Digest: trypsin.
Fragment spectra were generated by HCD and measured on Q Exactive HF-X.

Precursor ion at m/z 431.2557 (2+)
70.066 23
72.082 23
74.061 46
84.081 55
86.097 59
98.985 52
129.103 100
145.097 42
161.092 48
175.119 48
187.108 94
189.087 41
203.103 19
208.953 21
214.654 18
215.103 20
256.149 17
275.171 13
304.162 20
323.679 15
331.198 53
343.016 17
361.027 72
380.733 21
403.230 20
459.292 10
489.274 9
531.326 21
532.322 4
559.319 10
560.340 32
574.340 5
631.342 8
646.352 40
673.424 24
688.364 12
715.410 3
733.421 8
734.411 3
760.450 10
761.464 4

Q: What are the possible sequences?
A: {"TSLTKPSK": "99%"}

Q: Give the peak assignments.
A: {"y1-H2O": 129.10, "immonium L/I": 86.10, "immonium K-NH3": 84.08, "y3": 331.20, "a2": 161.09, "a1": 74.06, "b2": 189.09, "y5": 560.34, "y6": 673.42, "immonium P": 70.07, "y7²⁺": 380.73, "y7": 760.45, "y4": 459.29}